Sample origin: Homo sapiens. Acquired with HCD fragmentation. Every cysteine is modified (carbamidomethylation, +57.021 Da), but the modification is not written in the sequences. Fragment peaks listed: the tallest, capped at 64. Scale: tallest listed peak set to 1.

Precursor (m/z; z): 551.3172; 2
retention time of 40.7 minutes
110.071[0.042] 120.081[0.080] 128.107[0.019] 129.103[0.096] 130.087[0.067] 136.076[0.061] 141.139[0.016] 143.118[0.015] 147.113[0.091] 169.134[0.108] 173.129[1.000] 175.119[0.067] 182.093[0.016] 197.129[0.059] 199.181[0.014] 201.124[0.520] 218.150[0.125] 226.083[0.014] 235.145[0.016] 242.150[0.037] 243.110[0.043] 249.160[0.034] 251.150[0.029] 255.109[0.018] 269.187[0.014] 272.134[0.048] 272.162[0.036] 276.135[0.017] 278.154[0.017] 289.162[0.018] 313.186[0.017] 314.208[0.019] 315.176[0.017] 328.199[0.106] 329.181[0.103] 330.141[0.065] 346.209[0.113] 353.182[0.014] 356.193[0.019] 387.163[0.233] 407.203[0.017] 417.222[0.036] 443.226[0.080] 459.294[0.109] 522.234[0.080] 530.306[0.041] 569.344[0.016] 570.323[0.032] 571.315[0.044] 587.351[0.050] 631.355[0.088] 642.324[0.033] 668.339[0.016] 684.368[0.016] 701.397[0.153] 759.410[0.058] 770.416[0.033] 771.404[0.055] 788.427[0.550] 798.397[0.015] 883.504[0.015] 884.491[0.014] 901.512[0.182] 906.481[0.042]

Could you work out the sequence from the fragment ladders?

Precursor (2+) at m/z 551.3172: neutral mass 1100.620 Da.

y ions in order from the C-terminus, measured from water plus a proton (19.018):
y1 147.113: +128.095 = K
y2 218.150: +71.037 = A
y3 346.209: +128.059 = Q
y4 459.294: +113.085 = L/I
y5 587.351: +128.057 = Q
y6 701.397: +114.046 = N
y7 788.427: +87.030 = S
y8 901.512: +113.085 = L/I
Difference between MH+ and the last y ion: 200.12 = possibly L/I + S, or T + V

b ions, from the N-terminus, starting at a proton (1.007):
b2 201.124: +200.117 = possibly L/I + S, or T + V
b3 314.208: +113.084 = L/I
b 884.491: +570.283 = a stretch of undetermined residues
Whole peptide (MH+, less water) minus the last b ion: 199.13 = possibly A + K

Putting the steps together: (200.117 Da)LSNQLQAK. This is not a full sequence. Any L could be I.

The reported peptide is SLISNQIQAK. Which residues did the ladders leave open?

The gap of 200.117 is SL, calculated 200.116.
Calculated mass 1100.619 Da; observed 1100.620 Da.

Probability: 99%
Identified fragments: 147.113 [y1], 218.150 [y2], 346.209 [y3], 459.294 [y4], 587.351 [y5], 701.397 [y6], 788.427 [y7], 901.512 [y8], 201.124 [b2], 314.208 [b3], 884.491 [b8], 129.103 [y1-H2O], 130.087 [y1-NH3], 328.199 [y3-H2O], 329.181 [y3-NH3], 570.323 [y5-NH3], 684.368 [y6-NH3], 770.416 [y7-H2O], 771.404 [y7-NH3], 883.504 [y8-H2O], 173.129 [a2], 242.150 [int QI], 243.110 [int NQ], 313.186 [int IQA], 330.141 [int SNQ], 356.193 [int NQI], 443.226 [int ISNQ]